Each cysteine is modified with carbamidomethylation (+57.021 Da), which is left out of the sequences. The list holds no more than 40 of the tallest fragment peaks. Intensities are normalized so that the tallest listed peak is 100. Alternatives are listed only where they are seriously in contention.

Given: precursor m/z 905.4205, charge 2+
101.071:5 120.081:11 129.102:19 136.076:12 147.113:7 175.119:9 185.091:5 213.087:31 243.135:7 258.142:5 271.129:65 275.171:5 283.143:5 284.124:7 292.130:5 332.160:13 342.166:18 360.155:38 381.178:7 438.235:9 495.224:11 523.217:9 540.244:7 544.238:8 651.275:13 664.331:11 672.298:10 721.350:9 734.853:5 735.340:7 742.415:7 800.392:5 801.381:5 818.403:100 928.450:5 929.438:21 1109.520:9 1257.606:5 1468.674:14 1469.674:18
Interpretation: [Formyl]-ELAPDFYQPGPEYQK - 90%
Precursor error: +0.4 ppm; Intensity explained: 88%; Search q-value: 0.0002; Measured neutral mass: 1808.826 Da
Peak identities:
101.071 5 immonium Q
120.081 11 immonium F
129.102 19 y1-18
136.076 12 immonium Y
147.113 7 y1
175.119 9 unassigned
185.091 5 internal PD-28
213.087 31 internal PD
243.135 7 a2
258.142 5 y2-17
271.129 65 b2
275.171 5 y2
283.143 5 unassigned
284.124 7 internal APD
292.130 5 internal YQ
332.160 13 unassigned
342.166 18 b3
360.155 38 internal PDF
381.178 7 internal PGPE
438.235 9 y3
495.224 11 unassigned
523.217 9 internal PDFY
540.244 7 unassigned
544.238 8 internal PGPEY
651.275 13 internal PDFYQ
664.331 11 y5
672.298 10 internal PGPEYQ
721.350 9 y6
734.853 5 unassigned
735.340 7 unassigned
742.415 7 unassigned
800.392 5 y7-18
801.381 5 y7-17
818.403 100 y7
928.450 5 y8-18
929.438 21 y8-17
1109.520 9 y9
1257.606 5 unassigned
1468.674 14 y12
1469.674 18 y12 iso1

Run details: Material from Mus musculus was analysed. Experimental condition: genotype: wild type; material: skeletal muscle; extract: integral membrane fraction (carbonate-extracted); time: adult. The digesting enzyme was trypsin.